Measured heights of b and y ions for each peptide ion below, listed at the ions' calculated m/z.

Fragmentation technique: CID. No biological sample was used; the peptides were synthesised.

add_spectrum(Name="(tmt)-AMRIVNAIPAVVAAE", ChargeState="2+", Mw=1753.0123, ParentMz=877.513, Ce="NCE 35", x=np.array([389.203, 493.294, 549.836, 588.349, 598.363, 633.881, 656.361, 683.416, 732.950, 768.468, 769.445, 800.501, 803.987, 914.544, 985.581, 1098.666, 1266.755, 1365.824, 1464.892, 1535.929]), int=np.array([1, 6, 23, 1, 8, 31, 16, 100, 70, 79, 45, 4, 60, 3, 9, 89, 6, 9, 4, 1]), assignment=["y4", "b7 2+", "b8 2+", "b3", "b9 2+", "b10 2+", "y7", "b11 2+", "b12 2+", "b13 2+", "y8", "b5", "b14 2+", "b6", "b7", "b8", "b10", "b11", "b12", "b13"])

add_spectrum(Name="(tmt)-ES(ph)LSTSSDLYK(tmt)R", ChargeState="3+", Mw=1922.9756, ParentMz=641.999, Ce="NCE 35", x=np.array([348.224, 359.213, 404.766, 462.279, 505.795, 526.211, 532.377, 549.311, 599.835, 695.440, 699.893, 726.327, 783.392, 808.524, 827.375, 875.439, 914.407, 1001.439, 1116.466]), int=np.array([5, 11, 100, 5, 5, 10, 2, 18, 18, 2, 95, 3, 10, 3, 15, 15, 2, 3, 13]), assignment=["y3 2+", "b1", "y4 2+", "y5 2+", "y6 2+", "b2", "y2", "y7 2+", "y8 2+", "y3", "y10 2+", "b4", "y11 2+", "y4", "b5", "b11 2+", "b6", "b7", "b8"])

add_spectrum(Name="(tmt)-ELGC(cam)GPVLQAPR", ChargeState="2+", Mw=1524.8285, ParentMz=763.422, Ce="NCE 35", x=np.array([272.172, 343.209, 359.213, 471.267, 472.297, 499.266, 529.318, 584.352, 683.420, 689.349, 746.370, 780.473, 837.494, 843.423, 942.492, 997.525, 1054.546, 1055.576, 1167.630, 1183.634, 1254.671, 1351.724]), int=np.array([11, 13, 78, 19, 47, 1, 27, 24, 6, 38, 48, 31, 57, 7, 60, 30, 100, 75, 89, 44, 42, 7]), assignment=["y2", "y3", "b1", "y4", "b2", "y9 2+", "b3", "y5", "y6", "b4", "b5", "y7", "y8", "b6", "b7", "y9", "y10", "b8", "y11", "b9", "b10", "b11"])

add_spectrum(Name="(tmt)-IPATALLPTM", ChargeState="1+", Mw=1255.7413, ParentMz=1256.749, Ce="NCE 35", x=np.array([511.344, 612.392, 683.429, 796.513, 909.597, 914.502, 1006.650, 1107.698]), int=np.array([2, 6, 18, 55, 100, 9, 1, 5]), assignment=["b3", "b4", "b5", "b6", "b7", "y9", "b8", "b9"])

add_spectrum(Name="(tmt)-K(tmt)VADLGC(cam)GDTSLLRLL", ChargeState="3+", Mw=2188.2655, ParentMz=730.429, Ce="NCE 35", x=np.array([294.218, 343.752, 379.270, 401.287, 436.784, 493.326, 494.295, 514.371, 521.837, 574.311, 587.428, 601.852, 602.821, 627.455, 630.363, 659.363, 686.497, 687.876, 714.487, 716.877, 738.400, 757.534, 781.916, 815.535, 838.458, 872.561, 895.000, 930.562, 973.051, 985.645, 987.583, 1029.593, 1042.666, 1147.614, 1204.635, 1317.719]), int=np.array([4, 4, 7, 9, 100, 10, 1, 7, 12, 1, 12, 15, 21, 7, 13, 4, 34, 72, 9, 7, 3, 1, 6, 43, 7, 9, 6, 4, 6, 3, 10, 1, 3, 4, 9, 18]), assignment=["b1 2+", "b2 2+", "b3 2+", "y3", "b4 2+", "b5 2+", "y9 2+", "y4", "b6 2+", "y10 2+", "b1", "b7 2+", "y11 2+", "y5", "b8 2+", "y12 2+", "b2", "b9 2+", "y6", "y13 2+", "b10 2+", "b3", "b11 2+", "y7", "b12 2+", "b4", "b13 2+", "y8", "b14 2+", "b5", "y9", "b15 2+", "b6", "y10", "y11", "y12"])

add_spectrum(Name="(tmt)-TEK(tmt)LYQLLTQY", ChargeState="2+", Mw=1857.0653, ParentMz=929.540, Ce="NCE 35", x=np.array([310.140, 411.187, 460.260, 547.337, 611.366, 637.356, 667.908, 724.450, 774.974, 817.518, 839.003, 930.602, 1093.666, 1221.724, 1334.808, 1398.819, 1447.892, 1548.940]), int=np.array([1, 2, 3, 7, 39, 2, 75, 100, 48, 13, 86, 1, 9, 13, 10, 2, 16, 5]), assignment=["y2", "y3", "b2", "b5 2+", "b6 2+", "y5", "b7 2+", "b8 2+", "b9 2+", "b3", "b10 2+", "b4", "b5", "b6", "b7", "y9", "b8", "b9"])

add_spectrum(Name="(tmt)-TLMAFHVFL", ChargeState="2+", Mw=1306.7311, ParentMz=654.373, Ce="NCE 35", x=np.array([279.170, 444.302, 465.757, 515.298, 575.342, 588.826, 793.448, 930.507, 1029.575]), int=np.array([1, 1, 100, 96, 11, 37, 22, 6, 2]), assignment=["y2", "b2", "b6 2+", "y4", "b3", "b8 2+", "b5", "b6", "b7"])

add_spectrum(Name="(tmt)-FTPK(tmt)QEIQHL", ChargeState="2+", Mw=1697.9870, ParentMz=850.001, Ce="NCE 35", x=np.array([269.161, 377.239, 397.219, 478.286, 510.303, 530.831, 562.835, 595.353, 611.361, 639.346, 651.895, 661.885, 715.924, 767.405, 784.453, 932.597, 1060.656, 1124.662, 1189.698, 1221.715, 1302.782, 1322.763, 1430.841]), int=np.array([6, 9, 2, 12, 2, 3, 2, 28, 3, 3, 28, 4, 77, 2, 100, 5, 6, 1, 16, 24, 16, 9, 20]), assignment=["y2", "b1", "y3", "b2", "y4", "b5 2+", "y7 2+", "b6 2+", "y8 2+", "y5", "b7 2+", "y9 2+", "b8 2+", "y6", "b9 2+", "b4", "b5", "y7", "b6", "y8", "b7", "y9", "b8"])